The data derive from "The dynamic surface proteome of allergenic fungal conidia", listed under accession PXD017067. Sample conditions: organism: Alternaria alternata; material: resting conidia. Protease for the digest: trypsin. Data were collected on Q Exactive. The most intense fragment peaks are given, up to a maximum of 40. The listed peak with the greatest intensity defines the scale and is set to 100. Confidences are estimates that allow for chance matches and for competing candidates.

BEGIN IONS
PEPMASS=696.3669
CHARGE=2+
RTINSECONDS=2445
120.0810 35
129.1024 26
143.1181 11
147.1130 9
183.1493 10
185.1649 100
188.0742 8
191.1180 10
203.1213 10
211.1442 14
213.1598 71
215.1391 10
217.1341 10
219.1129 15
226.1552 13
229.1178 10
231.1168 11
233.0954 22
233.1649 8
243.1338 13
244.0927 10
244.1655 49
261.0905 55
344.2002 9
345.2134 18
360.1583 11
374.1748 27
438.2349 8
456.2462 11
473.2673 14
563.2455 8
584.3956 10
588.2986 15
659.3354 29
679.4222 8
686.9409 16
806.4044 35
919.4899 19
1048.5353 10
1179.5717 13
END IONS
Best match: IVMELFADQTPK
Chance of being right: 99%
Mods: none; Elemental formula: C63H102N14O19S; Precursor error: +1.9 ppm; Share of listed intensity explained: 85%; Backbone bonds with an ion: 10 of 11; From protein: Peptidyl-prolyl cis-trans isomerase (AA0117_g1299, A0A177DYN7); Location: 20-31
Annotated peaks: F immonium = 120.08; y1-H2O = 129.10; y1 = 147.11; a2 = 185.16; int(FA-CO) = 191.12; int(VM-CO) = 203.12; b2 = 213.16; int(EL-CO) = 215.14; int(FA) = 219.11; y2-H2O = 226.16; int(VM) = 231.12; int(ME-CO) = 233.10; int(EL) = 243.13; int(DQ) = 244.09; y2 = 244.17; int(ME) = 261.09; b3 = 344.20; y3 = 345.21; int(VME) = 360.16; int(MEL) = 374.17; y4-NH3 = 456.25; y4 = 473.27; y5 = 588.30; y6 = 659.34; y7 = 806.40; y8 = 919.49; y9 = 1048.54; y10 = 1179.57